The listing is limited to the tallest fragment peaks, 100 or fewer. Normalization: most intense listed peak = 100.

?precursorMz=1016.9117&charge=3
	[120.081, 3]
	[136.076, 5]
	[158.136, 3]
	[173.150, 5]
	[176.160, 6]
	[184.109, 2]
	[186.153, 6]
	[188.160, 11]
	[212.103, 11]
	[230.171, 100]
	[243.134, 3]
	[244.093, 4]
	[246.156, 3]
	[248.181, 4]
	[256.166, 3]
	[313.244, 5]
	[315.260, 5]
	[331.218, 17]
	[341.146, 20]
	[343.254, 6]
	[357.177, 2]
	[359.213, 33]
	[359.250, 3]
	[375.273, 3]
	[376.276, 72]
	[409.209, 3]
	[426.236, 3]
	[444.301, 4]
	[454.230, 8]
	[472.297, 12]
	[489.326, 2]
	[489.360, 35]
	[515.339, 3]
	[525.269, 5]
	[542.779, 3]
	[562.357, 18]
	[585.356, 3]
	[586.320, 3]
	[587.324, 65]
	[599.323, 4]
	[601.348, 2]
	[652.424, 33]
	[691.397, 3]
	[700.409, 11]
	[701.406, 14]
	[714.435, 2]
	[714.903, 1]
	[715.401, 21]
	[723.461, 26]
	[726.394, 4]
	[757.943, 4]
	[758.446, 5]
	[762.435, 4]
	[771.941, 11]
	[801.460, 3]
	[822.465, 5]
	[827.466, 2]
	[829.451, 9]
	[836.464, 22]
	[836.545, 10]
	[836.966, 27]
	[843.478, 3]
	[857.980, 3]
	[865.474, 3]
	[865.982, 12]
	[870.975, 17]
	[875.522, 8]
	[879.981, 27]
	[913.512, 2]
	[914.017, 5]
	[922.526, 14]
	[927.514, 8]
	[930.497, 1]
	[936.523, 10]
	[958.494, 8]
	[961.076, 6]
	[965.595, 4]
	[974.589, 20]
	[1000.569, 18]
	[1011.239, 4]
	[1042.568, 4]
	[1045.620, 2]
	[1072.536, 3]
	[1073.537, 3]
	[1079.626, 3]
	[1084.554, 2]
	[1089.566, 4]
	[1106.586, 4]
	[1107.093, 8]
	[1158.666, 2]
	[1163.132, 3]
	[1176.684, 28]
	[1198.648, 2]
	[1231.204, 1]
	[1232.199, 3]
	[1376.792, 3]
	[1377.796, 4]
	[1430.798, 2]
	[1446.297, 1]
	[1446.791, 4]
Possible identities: {"(tmt)-ELDLEENK(tmt)LESLPNEIAYLK(tmt) isolated at M+1": 0.90}
Formula: C129[13C]12H230N27[15N]3O43; Calculated monoisotopic mass: 3046.7047 Da; Share of listed intensity explained: 75%; Cleavages seen: 19 of 19; Source protein: Leucine-rich repeat protein SHOC-2 (Shoc2, O88520); Location: 452-471; Order taken from the database: none
Ion assignments: 230.171 (whole tag), 376.276 (y_1), 587.324 (b_3), 489.360 (y_2), 359.213 (b_1), 652.424 (y_3), 1176.684 (y_8), 879.981 (b_11++), 836.966 (b_10++ 13C), 723.461 (y_4), 836.464 (b_10++), 715.401 (b_8++), 341.146 (int(PNE)), 870.975 (b_11-H2O++), 331.218 (a_1), 701.406 (b_4 13C), 472.297 (b_2), 212.103 (int(PN)), 700.409 (b_4), 771.941 (b_9++), 836.545 (y_5), 936.523 (b_12++), 829.451 (b_5), 1107.093 (b_15++ 13C), 454.230 (int(LPNE)), 927.514 (b_12-H2O++), 958.494 (b_6), 136.076 (imm Y), 525.269 (int(PNEIA)), 444.301 (a_2), 965.595 (y_6), 244.093 (int(EN)), 1106.586 (b_15++), 1377.796 (y_10 13C), 1376.792 (y_10), 1163.132 (b_16++), 801.460 (y_12-NH3++), 1079.626 (y_7), 243.134 (int(LE)), 1073.537 (b_7 13C), 359.250 (y_1-NH3), 1072.536 (b_7), 1198.648 (b_17++), 1045.620 (y_14++), 827.466 (b_10-H2O++), 1158.666 (y_8-H2O), 184.109 (int(PN-CO)), 357.177 (int(NEI)), 714.435 (int(ENK(tmt)L)), 601.348 (int(ENK(tmt))), 930.497 (a_6), 1231.204 (y_17++)

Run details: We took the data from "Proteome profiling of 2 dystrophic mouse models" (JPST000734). The sample analysed here came from Mus musculus. The sample: strain: C57BL/6 background; material: tibialis anterior muscle; health: mixed: healthy and Duchenne muscular dystrophy models; time: 80 weeks of age; multiplexed genotypes: wild type, mdx, mdx52 (3 mice each); fraction: IEF fraction 28. The digest was prepared with trypsin. Acquired on Q Exactive with HCD.